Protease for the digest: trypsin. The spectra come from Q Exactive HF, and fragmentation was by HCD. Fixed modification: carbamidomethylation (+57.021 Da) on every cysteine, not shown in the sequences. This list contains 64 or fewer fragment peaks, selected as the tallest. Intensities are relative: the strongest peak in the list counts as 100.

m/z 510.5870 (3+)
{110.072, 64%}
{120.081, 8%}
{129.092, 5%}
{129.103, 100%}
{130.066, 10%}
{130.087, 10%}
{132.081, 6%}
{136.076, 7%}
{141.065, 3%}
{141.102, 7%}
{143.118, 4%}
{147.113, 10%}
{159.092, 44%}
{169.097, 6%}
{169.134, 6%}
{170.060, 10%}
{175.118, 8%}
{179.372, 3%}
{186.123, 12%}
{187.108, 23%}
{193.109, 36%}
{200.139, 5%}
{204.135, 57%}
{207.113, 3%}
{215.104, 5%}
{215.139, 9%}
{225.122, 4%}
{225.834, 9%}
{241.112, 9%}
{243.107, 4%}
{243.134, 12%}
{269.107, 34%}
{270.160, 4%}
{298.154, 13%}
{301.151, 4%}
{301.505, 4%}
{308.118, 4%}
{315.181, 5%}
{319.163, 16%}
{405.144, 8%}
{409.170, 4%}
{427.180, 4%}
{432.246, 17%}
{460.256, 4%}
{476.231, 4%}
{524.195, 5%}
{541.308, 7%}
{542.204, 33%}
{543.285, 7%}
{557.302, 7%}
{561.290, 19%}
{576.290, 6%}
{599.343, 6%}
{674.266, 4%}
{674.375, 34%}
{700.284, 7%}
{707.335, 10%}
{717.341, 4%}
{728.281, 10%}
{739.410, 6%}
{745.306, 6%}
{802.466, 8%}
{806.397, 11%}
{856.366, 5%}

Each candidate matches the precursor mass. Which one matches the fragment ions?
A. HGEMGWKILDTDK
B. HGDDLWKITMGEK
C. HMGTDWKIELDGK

Choice C (HMGTDWKIELDGK). The matched b and y ions number 1 for A, 1 for B and 12 for C.

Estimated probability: 99%
Annotated peaks:
imm(H): 110.072
y1-H2O: 129.103
y1-NH3: 130.087
y1: 147.113
imm(W): 159.092
y2-H2O: 186.123
y2-NH3: 187.108
y2: 204.135
int. IE-CO: 215.139
int. IE-H2O: 225.122
a2: 241.112
int. IE: 243.134
b2: 269.107
y3-H2O: 301.151
b3-H2O: 308.118
int. WK: 315.181
y3: 319.163
int. MGTD: 405.144
b4-H2O: 409.170
b4: 427.180
y4: 432.246
b8-H2O++: 476.231
b5-H2O: 524.195
b5: 542.204
y5-H2O: 543.285
y5: 561.290
y6: 674.375
a6: 700.284
b6: 728.281
y7: 802.466
b7: 856.366